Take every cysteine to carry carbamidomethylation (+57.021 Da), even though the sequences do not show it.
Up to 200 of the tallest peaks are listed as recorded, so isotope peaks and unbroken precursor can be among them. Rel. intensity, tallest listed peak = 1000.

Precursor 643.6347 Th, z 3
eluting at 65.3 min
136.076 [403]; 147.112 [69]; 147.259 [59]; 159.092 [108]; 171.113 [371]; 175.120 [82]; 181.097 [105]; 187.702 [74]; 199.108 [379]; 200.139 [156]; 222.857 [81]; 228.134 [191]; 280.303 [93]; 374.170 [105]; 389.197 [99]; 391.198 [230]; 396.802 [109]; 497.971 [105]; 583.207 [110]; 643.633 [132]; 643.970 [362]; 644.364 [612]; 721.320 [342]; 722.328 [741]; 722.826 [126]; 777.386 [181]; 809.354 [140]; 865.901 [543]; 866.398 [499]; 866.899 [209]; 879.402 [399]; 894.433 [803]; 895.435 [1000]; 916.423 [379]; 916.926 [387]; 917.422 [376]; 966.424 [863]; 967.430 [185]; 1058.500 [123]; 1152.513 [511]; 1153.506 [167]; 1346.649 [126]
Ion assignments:
m/z 175.120: y1
m/z 721.320: y6
m/z 879.402: y8
m/z 966.424: y9
m/z 1152.513: y10
m/z 722.328: y13(2+)
m/z 809.354: y15(2+)
m/z 865.901: y16(2+)
m/z 916.423: y17(2+)
m/z 199.108: b2
m/z 777.386: b8
m/z 389.197: b8(2+)
m/z 181.097: b2-18
m/z 171.113: a2
m/z 643.633: p(3+)
m/z 159.092: immonium W
m/z 722.826: y13(2+) 13C
m/z 866.398: y16(2+) 13C
m/z 866.899: y16(2+) 13C2
m/z 916.926: y17(2+) 13C
m/z 917.422: y17(2+) 13C2
m/z 967.430: y9 13C
m/z 1153.506: y10 13C
Best match: PTLSSPGHWSSAGCETVR (99%)
Modifications: only the fixed ones | Elemental formula: C81H125N25O28S | Precursor error: -1.2 ppm | Matched intensity: 60% | Backbone bonds with an ion: 9 of 17 | From protein: Adhesion G-protein coupled receptor G1 (ADGRG1, Q9Y653) | Location: 353-370 | Species: Homo sapiens | Precursor neutral mass: 1927.882 Da | Order not fixed by the main ion series: P6-H8, S11-A12, G13-V17

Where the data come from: This one is from Homo sapiens. Recorded for this sample: strain: OVCAR3; material: exosomes from cell culture; health: epithelial ovarian cancer; method: Q Exactive LC-MS/MS. Fragmentation method: HCD.